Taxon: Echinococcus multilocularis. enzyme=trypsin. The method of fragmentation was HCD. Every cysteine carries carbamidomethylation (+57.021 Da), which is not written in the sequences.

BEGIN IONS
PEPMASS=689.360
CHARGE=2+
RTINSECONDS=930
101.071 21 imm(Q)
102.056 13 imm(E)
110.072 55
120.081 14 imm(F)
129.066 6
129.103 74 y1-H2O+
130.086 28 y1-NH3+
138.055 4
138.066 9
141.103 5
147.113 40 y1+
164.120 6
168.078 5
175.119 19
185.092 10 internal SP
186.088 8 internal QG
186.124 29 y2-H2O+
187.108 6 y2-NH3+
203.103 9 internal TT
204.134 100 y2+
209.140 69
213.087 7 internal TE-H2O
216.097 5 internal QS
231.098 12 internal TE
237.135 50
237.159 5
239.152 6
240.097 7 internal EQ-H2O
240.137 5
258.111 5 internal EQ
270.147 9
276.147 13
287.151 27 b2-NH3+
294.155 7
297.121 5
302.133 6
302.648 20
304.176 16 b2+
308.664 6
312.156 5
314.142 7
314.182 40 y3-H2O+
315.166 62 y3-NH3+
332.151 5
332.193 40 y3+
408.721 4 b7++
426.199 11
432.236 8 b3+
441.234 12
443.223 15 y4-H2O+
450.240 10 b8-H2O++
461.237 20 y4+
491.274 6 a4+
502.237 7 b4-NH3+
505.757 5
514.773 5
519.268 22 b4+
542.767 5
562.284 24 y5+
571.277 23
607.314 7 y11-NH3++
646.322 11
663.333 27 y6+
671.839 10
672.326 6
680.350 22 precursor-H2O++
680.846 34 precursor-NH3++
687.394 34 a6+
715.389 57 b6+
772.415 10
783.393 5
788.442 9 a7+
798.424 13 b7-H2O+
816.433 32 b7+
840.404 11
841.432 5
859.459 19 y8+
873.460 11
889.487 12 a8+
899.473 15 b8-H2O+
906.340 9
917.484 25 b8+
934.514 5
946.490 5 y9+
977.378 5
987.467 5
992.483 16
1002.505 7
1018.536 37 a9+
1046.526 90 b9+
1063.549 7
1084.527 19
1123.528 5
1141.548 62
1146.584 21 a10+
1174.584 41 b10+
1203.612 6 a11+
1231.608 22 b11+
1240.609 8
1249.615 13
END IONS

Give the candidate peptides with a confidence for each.
FRQSPVTTEQGK (0.99)

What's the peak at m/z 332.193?
Identity of m/z 332.193: y3+ - the last 3 residues (QGK), charge 1+.

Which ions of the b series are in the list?
b2, b3, b4, b6, b7, b8, b9, b10 and b11.